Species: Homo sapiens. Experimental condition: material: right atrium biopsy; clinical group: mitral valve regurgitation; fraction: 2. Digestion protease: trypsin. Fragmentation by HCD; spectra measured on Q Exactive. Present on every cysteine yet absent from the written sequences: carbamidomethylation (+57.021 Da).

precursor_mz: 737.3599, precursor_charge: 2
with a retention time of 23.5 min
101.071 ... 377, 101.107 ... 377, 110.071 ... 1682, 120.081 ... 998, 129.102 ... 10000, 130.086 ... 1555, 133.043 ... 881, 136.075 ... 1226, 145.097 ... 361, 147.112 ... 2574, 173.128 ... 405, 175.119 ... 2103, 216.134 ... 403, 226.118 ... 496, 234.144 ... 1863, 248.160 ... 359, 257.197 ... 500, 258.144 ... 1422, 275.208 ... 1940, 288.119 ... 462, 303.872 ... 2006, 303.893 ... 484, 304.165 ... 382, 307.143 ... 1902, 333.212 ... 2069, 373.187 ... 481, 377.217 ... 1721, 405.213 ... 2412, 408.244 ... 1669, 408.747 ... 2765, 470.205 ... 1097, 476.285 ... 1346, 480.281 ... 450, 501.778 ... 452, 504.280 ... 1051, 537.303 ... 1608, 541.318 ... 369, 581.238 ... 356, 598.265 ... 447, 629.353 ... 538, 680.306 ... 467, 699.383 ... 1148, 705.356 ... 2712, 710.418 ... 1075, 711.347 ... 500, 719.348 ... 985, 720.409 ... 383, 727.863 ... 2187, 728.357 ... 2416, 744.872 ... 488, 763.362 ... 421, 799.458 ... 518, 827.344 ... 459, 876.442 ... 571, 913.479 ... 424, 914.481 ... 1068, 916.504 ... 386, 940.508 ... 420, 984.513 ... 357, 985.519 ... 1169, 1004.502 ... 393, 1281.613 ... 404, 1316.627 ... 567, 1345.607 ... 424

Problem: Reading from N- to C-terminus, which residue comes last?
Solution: Lysine [K].

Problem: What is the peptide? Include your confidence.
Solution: KSAM(ox)ETVLQYCK (prob. 99%)

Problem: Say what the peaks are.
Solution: 101.071: immonium Q | 101.107: a1 | 129.102: y1-18 | 130.086: y1-17 | 133.043: immonium C(cam) | 136.075: immonium Y | 147.112: y1 | 216.134: b2 | 307.143: y2 | 405.213: LQY internal | 470.205: y3 | 504.280: VLQY internal | 581.238: y4-17 | 598.265: y4 | 705.356: precursor-64^2+ | 711.347: y5 | 728.357: precursor-18^2+ | 763.362: b7 | 876.442: b8 | 940.508: b9-64 | 1004.502: b9 | 1281.613: y11-64 | 1345.607: y11

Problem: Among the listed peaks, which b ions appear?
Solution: b2, b7, b8 and b9.

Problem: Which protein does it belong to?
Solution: Supervillin (SVIL, O95425), residues 2081 to 2092.

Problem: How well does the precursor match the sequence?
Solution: We calculate m/z 737.3574, so the error is +3.3 ppm.

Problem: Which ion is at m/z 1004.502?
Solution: Peak at m/z 1004.502, assigned b9: the first 9 residues (KSAMETVLQ), charge 1+.